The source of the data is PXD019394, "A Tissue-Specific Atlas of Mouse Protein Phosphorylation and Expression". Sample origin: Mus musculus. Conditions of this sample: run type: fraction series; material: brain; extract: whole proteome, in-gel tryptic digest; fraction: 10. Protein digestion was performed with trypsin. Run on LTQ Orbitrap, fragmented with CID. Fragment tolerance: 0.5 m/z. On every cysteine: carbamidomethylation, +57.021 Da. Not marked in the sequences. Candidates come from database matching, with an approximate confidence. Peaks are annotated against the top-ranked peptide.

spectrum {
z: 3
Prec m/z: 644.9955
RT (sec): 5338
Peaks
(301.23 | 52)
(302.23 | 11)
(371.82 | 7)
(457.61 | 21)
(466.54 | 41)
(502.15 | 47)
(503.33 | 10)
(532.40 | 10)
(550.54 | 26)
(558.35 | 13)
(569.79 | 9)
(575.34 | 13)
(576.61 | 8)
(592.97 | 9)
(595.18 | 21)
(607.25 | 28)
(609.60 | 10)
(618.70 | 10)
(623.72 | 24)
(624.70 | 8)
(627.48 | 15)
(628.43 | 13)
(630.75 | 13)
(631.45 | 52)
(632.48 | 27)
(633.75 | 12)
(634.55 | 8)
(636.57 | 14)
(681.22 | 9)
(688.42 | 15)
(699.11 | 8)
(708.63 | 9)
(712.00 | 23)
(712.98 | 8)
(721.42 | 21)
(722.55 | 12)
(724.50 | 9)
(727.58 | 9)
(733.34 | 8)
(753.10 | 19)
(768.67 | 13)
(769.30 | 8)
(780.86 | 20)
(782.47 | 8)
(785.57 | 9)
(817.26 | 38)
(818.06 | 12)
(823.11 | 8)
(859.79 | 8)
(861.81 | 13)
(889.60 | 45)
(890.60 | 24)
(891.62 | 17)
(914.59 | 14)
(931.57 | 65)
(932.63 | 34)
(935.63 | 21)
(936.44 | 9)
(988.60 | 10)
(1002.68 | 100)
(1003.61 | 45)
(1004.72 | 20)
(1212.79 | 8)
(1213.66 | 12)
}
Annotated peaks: 301.23 y3 +PGQ, 558.35 y5 +QE, 721.42 y6 +Y, 931.57 y8 +PL, 532.40 b5, 371.82 b7(2+) +LP, 889.60 b8 +F, 1002.68 b9 +L, 502.15 b9(2+), 550.54 b10(2+) +P, 1212.79 b11 +L, 607.25 b11(2+), 688.42 b12(2+) +Y, 817.26 b14(2+) +QE, 627.48 b6-H2O, 724.50 b7-H2O, 722.55 y6 13C, 890.60 b8 13C, 932.63 y8 13C, 1003.61 b9 13C
Candidate peptides:
  APFSELPFLPLYQEPGQ 90%
PTMs: none
Organism: Mus musculus
Order not fixed by the main ion series: A1-E5, L6-P7, Q13-E14, P15-Q17